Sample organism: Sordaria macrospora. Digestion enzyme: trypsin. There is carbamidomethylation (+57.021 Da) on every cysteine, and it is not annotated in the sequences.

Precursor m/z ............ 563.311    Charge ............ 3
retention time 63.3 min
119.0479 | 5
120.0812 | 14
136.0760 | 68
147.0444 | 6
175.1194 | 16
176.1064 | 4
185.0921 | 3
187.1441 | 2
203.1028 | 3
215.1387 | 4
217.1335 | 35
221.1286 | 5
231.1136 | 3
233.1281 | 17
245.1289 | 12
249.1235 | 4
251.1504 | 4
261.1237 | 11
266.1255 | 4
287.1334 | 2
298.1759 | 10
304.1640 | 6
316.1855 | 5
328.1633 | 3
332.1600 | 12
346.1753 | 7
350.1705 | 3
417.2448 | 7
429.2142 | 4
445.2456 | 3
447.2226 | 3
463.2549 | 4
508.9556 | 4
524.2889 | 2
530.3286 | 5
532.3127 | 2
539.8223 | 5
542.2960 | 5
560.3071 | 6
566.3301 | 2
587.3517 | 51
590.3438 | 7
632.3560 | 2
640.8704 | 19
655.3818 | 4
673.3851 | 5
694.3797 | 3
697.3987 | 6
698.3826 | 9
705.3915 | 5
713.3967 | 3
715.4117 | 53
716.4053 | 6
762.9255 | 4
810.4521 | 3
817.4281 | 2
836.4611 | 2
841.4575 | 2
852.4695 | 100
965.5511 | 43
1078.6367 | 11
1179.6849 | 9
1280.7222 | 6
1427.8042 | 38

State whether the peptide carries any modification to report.
No, there is none to report.

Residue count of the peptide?
14 residues.

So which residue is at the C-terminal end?
Arginine (R).

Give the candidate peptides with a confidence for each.
YPFTTLLHQGLIER
How sure: 99%

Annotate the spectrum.
852.47 = y(7), 136.08 = imm(Y), 715.41 = y(6), 587.35 = y(5), 965.55 = y(8), 1427.80 = y(12), 217.13 = internal PF-CO, 640.87 = y(11)++, 233.13 = a(2), 175.12 = y(1), 120.08 = imm(F), 245.13 = internal PF, 332.16 = internal FTT-H2O, 261.12 = b(2), 1078.64 = y(9), 298.18 = internal TTL-H2O, 698.38 = y(6)-NH3, 1179.68 = y(10), 590.34 = y(10)++, 417.24 = y(3), 346.18 = internal PFT, 697.40 = y(6)-H2O, 304.16 = y(2), 1280.72 = y(11), 560.31 = internal PFTTL, 539.82 = y(9)++, 221.13 = internal FT-CO, 530.33 = y(4), 316.19 = internal TTL, 705.39 = y(12)-H2O++, 215.14 = internal TL, 266.13 = internal HQ, 508.96 = y(13)+++, 762.93 = y(13)++, 249.12 = internal FT, 251.15 = internal LH, 463.25 = internal FTTL, 447.22 = internal PFTT, 350.17 = internal FTT, 185.09 = internal TT-H2O, 231.11 = internal FT-H2O, 328.16 = internal PFT-H2O, 203.10 = internal TT, 632.36 = y(11)-NH3++, 287.13 = y(2)-NH3, 187.14 = internal TL-CO, 836.46 = b(7)